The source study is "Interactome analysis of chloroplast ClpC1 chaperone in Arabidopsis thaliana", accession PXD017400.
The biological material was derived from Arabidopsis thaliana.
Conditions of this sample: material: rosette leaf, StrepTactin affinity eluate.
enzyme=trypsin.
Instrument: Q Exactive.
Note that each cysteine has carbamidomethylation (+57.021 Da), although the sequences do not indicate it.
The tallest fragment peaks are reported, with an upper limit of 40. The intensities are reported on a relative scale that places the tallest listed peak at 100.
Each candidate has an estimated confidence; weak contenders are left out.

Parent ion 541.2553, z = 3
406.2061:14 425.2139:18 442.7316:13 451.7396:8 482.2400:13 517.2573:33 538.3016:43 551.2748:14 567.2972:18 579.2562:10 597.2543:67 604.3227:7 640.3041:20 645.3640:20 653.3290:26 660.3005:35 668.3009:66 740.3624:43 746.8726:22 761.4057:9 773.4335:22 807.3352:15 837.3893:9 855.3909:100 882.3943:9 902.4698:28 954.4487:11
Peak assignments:
| m/z | ion |
|---|---|
| 425.2139 | y3 |
| 538.3016 | y4 |
| 653.3290 | y5 |
| 740.3624 | y6 |
| 855.3909 | y7 |
| 954.4487 | y8 |
| 482.2400 | b5 |
| 597.2543 | b6 |
| 668.3009 | b7 |
| 882.3943 | b9 |
| 837.3893 | y7-H2O |
| 579.2562 | b6-H2O |
| 640.3041 | a7 |
ID: HVSSADAVDSDLSYR - 0.99
Mods: none | Calculated mass: 1620.7380 Da | Mass error: +3.8 ppm | Explained intensity: 63% | Bonds covered: 8 of 14 | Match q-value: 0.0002 | Observed mass: 1620.744 Da | Order not fixed by the main ion series: H1-A5, S13-R15